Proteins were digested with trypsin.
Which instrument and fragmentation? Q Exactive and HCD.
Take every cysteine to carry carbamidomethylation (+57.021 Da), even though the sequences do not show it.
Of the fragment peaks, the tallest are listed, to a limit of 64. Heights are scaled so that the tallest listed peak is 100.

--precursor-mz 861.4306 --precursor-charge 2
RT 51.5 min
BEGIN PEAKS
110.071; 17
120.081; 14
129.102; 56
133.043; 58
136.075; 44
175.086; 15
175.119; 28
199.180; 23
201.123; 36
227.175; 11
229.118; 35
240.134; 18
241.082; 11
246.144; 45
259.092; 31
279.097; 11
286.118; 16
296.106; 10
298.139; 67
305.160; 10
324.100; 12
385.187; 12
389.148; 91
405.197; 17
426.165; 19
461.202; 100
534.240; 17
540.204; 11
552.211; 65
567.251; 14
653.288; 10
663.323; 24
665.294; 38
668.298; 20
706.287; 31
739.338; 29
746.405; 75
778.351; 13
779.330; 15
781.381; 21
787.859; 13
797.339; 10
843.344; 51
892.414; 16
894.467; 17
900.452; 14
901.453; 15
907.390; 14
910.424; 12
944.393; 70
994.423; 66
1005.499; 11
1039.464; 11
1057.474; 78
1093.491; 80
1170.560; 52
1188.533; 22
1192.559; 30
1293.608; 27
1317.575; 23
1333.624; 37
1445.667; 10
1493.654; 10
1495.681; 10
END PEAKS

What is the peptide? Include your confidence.
LLW[Oxidation]TVVSEDIQSCR, probable, 90%

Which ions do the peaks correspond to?
y9+ (1093.491), y8+ (994.423), Imm-C(cam) (133.043), y10+ (1192.559), y12-H2O++ (739.338), y1+ (175.119), y11+ (1293.608), y5+ (663.323), a2+ (199.180), y7+ (907.390), y6+ (778.351), b2+ (227.175), y12+ (1495.681)

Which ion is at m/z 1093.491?
The ion y9+ gives the peak at m/z 1093.491; it corresponds to the last 9 residues (VSEDIQSCR), charge 1+.